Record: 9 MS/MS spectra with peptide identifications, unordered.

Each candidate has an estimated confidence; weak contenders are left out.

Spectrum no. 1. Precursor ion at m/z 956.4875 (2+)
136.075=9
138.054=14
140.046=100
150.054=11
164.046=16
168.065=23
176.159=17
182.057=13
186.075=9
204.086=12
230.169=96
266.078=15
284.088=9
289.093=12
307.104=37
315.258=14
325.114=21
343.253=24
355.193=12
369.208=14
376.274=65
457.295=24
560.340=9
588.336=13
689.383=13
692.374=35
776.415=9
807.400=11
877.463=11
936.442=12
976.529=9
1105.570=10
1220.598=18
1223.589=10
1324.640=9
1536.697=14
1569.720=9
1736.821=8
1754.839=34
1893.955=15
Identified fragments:
- 376.27: y1 +K[TMT6plex]
- 692.37: y4 +SND
- 807.40: y5 +D
- 936.44: y6 +E
- 1223.59: y9 +STV
- 1324.64: y10 +T
- 1569.72: y12 +NM
- 343.25: b1 +[TMT6plex]-L
- 457.30: b2 +N
- 588.34: b3 +M
- 689.38: b4 +T
- 776.42: b5 +S
- 877.46: b6 +T
- 976.53: b7 +V
- 1105.57: b8 +E
- 1220.60: b9 +D
- 1536.70: b12 +SND
- 315.26: a1
- 560.34: a3
- 230.17: cleaved tag
Possible peptides: {"[TMT6plex]-LNMTSTVEDSNDK[TMT6plex]": "99%"}
Precursor error: -3.0 ppm

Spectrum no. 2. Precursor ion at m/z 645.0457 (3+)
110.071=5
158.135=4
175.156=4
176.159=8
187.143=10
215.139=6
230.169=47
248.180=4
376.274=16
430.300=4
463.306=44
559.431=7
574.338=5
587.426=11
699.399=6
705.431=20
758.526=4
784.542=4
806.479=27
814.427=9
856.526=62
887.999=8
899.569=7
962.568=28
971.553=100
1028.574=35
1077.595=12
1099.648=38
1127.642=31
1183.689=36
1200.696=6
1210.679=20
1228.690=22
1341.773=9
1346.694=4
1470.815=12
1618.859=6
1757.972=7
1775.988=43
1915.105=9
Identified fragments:
- 376.27: y1 +K[TMT6plex]
- 463.31: y2 +S
- 705.43: y4 +LE
- 806.48: y5 +T
- 962.57: y7 +GV
- 1077.60: y8 +D
- 1346.69: y11 +GPD
- 587.43: b1 +[TMT6plex]-K[TMT6plex]
- 856.53: b4 +GPD
- 971.55: b5 +D
- 1028.57: b6 +G
- 1127.64: b7 +V
- 1228.69: b8 +T
- 1341.77: b9 +L
- 1470.82: b10 +E
- 574.34: y3-H2O
- 1210.68: b8-H2O
- 559.43: a1
- 1099.65: a7
- 1200.70: a8
- 187.14: int. TL-CO
- 215.14: int. TL
- 230.17: cleaved tag
Possible peptides: {"[TMT6plex]-K[TMT6plex]GPDDGVTLESK[TMT6plex]": "99%"}
Precursor error: +0.8 ppm

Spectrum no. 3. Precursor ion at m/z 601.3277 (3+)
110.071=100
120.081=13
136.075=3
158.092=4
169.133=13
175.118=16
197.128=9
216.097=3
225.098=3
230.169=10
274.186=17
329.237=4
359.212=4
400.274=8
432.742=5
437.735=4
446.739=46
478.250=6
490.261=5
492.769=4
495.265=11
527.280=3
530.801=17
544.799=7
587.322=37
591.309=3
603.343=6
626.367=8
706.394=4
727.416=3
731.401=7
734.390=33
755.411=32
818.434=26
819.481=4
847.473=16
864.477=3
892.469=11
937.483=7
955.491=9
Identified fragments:
- 175.12: y1 +R
- 274.19: y2 +V
- 490.26: y4 +SE
- 603.34: y5 +L
- 731.40: y6 +Q
- 818.43: y7 +S
- 955.49: y8 +H
- 478.25: y8(2+)
- 359.21: b1 +[TMT6plex]-E
- 587.32: b3 +LD
- 734.39: b4 +F
- 847.47: b5 +I
- 492.77: b6(2+) +H
- 158.09: y1-NH3
- 937.48: y8-H2O
- 527.28: b7-H2O(2+)
- 591.31: b8-H2O(2+)
- 706.39: a4
- 819.48: a5
- 216.10: int. SQ
- 225.10: int. HS
- 110.07: imm H
- 120.08: imm F
- 230.17: cleaved tag
Possible peptides: {"[TMT6plex]-ELDFIHSQLSEVR": "99%"}
Precursor error: +2.2 ppm

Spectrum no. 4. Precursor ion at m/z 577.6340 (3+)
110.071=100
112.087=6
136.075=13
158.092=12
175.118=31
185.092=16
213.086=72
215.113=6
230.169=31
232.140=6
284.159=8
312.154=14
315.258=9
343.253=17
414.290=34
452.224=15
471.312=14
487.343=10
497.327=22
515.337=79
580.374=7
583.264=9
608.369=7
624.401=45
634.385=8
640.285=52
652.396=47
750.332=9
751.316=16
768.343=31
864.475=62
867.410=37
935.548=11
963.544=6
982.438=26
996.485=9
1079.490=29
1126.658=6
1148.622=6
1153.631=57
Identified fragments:
- 175.12: y1 +R
- 232.14: y2 +G
- 452.22: y4 +GY
- 583.26: y5 +M
- 640.29: y6 +G
- 768.34: y7 +Q
- 867.41: y8 +V
- 982.44: y9 +D
- 1079.49: y10 +P
- 343.25: b1 +[TMT6plex]-I
- 414.29: b2 +A
- 515.34: b3 +T
- 652.40: b4 +H
- 864.48: b6 +PD
- 963.54: b7 +V
- 1148.62: b9 +QG
- 158.09: y1-NH3
- 215.11: y2-NH3
- 751.32: y7-NH3
- 497.33: b3-H2O
- 634.39: b4-H2O
- 315.26: a1
- 487.34: a3
- 624.40: a4
- 935.55: a7
- 185.09: int. PD-CO
- 213.09: int. PD
- 312.15: int. PDV
- 110.07: imm H
- 112.09: imm R-NH3
- 136.08: imm Y
- 230.17: cleaved tag
Possible peptides: {"[TMT6plex]-IATHPDVQGMGYGR": "99%"}
Precursor error: +1.7 ppm

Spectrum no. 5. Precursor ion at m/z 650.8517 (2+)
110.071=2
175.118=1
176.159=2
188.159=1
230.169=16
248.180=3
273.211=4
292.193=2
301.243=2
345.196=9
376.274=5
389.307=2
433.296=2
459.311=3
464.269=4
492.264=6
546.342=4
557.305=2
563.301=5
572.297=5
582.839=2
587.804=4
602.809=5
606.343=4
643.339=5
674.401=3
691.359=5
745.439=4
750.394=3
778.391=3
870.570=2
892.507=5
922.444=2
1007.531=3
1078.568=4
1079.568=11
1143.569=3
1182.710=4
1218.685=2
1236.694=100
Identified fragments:
- 376.27: y1 +K[TMT6plex]
- 345.20: b1 +[TMT6plex]-D
- 492.26: b2 +F
- 563.30: b3 +A
- 691.36: b4 +Q
- 778.39: b5 +S
- 459.31: y2-CH4SO
- 546.34: y3-CH4SO
- 674.40: y4-CH4SO
- 745.44: y5-CH4SO
- 892.51: y6-CH4SO
- 464.27: a2
- 750.39: a5
- 230.17: cleaved tag
Possible peptides: {"[TMT6plex]-DFAQSM[Oxidation]K[TMT6plex]": "90%"}
Precursor error: -0.8 ppm

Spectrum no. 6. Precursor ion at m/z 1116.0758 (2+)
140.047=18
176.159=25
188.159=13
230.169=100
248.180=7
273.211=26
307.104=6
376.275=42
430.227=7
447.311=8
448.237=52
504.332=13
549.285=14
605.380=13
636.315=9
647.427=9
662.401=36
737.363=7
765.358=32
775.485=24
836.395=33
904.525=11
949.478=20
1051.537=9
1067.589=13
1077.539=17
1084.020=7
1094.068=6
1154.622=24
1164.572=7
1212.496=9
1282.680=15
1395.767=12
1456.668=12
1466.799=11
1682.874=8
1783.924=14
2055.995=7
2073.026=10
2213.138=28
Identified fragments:
- 376.28: y1 +K[TMT6plex]
- 447.31: y2 +A
- 647.43: y4 +SL
- 1212.50: b9
- 230.17: cleaved tag
Possible peptides: {"[TMT6plex]-SFC[Carbamidomethyl]EGSEADVSSVSLAK[TMT6plex]": "90%"}
Precursor error: +7.9 ppm

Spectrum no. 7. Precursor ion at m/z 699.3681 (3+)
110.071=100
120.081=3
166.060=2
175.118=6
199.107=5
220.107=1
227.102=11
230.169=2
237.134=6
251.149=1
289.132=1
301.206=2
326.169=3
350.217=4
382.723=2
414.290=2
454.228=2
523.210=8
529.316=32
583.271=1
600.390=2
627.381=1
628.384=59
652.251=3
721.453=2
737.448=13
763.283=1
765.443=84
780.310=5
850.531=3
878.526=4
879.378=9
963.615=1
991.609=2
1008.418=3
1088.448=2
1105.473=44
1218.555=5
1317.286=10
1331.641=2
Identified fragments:
- 175.12: y1 +R
- 523.21: y4 +GC[Carbamidomethyl]M
- 652.25: y5 +E
- 780.31: y6 +Q
- 879.38: y7 +V
- 1008.42: y8 +E
- 1105.47: y9 +P
- 1218.56: y10 +I
- 1331.64: y11 +L
- 301.21: b1 +[TMT6plex]-A
- 414.29: b2 +L
- 529.32: b3 +D
- 628.38: b4 +V
- 765.44: b5 +H
- 878.53: b6 +L
- 991.61: b7 +I
- 289.13: y2-NH3
- 763.28: y6-NH3
- 1088.45: y9-NH3
- 600.39: a4
- 737.45: a5
- 850.53: a6
- 963.62: a7
- 199.11: int. PE-CO
- 227.10: int. PE
- 237.13: int. VH
- 251.15: int. HL
- 326.17: int. PEV
- 350.22: int. VHL
- 454.23: int. PEVQ
- 583.27: int. PEVQE
- 110.07: imm H
- 230.17: cleaved tag
Possible peptides: {"[TMT6plex]-ALDVHLIPEVQEGC[Carbamidomethyl]MR": "99%"}
Precursor error: +3.2 ppm

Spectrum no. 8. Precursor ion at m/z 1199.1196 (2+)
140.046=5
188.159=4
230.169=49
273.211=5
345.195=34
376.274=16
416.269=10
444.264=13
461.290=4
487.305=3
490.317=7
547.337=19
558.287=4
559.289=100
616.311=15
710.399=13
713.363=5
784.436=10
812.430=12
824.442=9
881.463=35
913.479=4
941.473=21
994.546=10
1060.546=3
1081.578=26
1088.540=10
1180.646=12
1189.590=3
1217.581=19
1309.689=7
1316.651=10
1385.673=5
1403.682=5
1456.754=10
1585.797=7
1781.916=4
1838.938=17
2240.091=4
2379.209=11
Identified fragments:
- 376.27: y1 +K[TMT6plex]
- 490.32: y2 +N
- 547.34: y3 +G
- 710.40: y4 +Y
- 824.44: y5 +N
- 881.46: y6 +G
- 994.55: y7 +I
- 1081.58: y8 +S
- 1180.65: y9 +V
- 1309.69: y10 +E
- 1456.75: y11 +F
- 1585.80: y12 +E
- 1781.92: y14 +PV
- 1838.94: y15 +G
- 345.20: b1 +[TMT6plex]-D
- 444.26: b2 +V
- 559.29: b3 +D
- 616.31: b4 +G
- 713.36: b5 +P
- 812.43: b6 +V
- 941.47: b7 +E
- 1088.54: b8 +F
- 1217.58: b9 +E
- 1316.65: b10 +V
- 1403.68: b11 +S
- 1385.67: b11-H2O
- 416.27: a2
- 784.44: a6
- 913.48: a7
- 1060.55: a8
- 1189.59: a9
- 230.17: cleaved tag
Possible peptides: {"[TMT6plex]-DVDGPVEFEVSIGNYGNK[TMT6plex]": "99%"}
Precursor error: -0.8 ppm

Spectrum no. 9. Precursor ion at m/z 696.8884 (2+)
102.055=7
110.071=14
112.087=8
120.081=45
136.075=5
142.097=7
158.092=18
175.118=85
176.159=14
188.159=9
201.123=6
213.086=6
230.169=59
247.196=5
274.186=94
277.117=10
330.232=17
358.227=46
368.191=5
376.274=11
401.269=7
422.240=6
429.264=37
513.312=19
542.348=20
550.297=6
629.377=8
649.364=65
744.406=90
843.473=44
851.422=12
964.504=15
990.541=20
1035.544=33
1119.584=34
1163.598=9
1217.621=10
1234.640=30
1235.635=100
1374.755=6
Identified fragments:
- 175.12: y1 +R
- 274.19: y2 +V
- 550.30: y4 +FE
- 649.36: y5 +V
- 851.42: y7 +SD
- 964.50: y8 +I
- 1035.54: y9 +A
- 358.23: b1 +[TMT6plex]-Q
- 429.26: b2 +A
- 542.35: b3 +I
- 629.38: b4 +S
- 744.41: b5 +D
- 843.47: b6 +V
- 990.54: b7 +F
- 1119.58: b8 +E
- 158.09: y1-NH3
- 330.23: a1
- 401.27: a2
- 201.12: int. IS
- 277.12: int. FE
- 102.06: imm E
- 112.09: imm R-NH3
- 120.08: imm F
- 230.17: cleaved tag
Possible peptides: {"[TMT6plex]-QAISDVFEVR": "99%"}
Precursor error: +0.8 ppm

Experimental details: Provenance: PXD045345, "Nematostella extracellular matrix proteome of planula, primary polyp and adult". This sample is of Nematostella vectensis origin. The sample was digested using trypsin. The instrument used was Q Exactive.